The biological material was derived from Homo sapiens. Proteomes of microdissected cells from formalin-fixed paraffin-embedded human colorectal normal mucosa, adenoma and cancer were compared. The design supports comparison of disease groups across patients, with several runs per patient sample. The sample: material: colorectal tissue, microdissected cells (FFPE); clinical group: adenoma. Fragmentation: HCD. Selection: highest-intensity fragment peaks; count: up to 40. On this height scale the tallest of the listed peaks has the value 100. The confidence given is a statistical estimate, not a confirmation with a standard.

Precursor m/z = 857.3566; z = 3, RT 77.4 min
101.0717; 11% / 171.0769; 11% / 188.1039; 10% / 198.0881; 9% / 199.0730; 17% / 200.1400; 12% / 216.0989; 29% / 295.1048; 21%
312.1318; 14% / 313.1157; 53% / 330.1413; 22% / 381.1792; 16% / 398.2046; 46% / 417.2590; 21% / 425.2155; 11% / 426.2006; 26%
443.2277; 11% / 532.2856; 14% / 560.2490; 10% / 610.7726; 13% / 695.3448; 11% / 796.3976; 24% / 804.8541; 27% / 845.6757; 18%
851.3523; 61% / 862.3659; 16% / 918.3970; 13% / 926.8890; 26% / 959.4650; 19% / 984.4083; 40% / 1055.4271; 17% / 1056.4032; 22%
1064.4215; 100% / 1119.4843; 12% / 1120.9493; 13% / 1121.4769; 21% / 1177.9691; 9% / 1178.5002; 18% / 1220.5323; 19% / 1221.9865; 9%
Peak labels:
y3+ +RNK	417.26
y4+ +D	532.29
y5+ +Y	695.34
y6+ +T	796.40
y7+ +Y	959.47
y8+ +C(+57.02)	1119.48
y8++	560.25
y9+ +T	1220.53
y9++	610.77
y13++	804.85
y14++ +D	862.37
y15++ +E	926.89
y16++ +D	984.41
y17++ +C(+57.02)	1064.42
y18++ +I	1120.95
y19++ +N	1177.97
b2+ +QS	216.10
b3+ +N	330.14
b4+ +I	443.23
y17-H2O++	1055.43
b2-H2O+	198.09
b2-NH3+	199.07
b3-H2O+	312.13
b3-NH3+	313.12
b4-H2O+	425.22
b4-NH3+	426.20
a1+	101.07
a2+	188.10
parent-H2O+++	851.35
Peptide candidates:
* QSNIC(+57.02)DEDSATETC(+57.02)YTYDRNK, probability 0.99
PTMs: carbamidomethylation on C5 and carbamidomethylation on C14
Intensity explained: 76%
Backbone bonds with an ion: 14 of 20
Protein's organism: Homo sapiens
Measured neutral mass: 2569.048 Da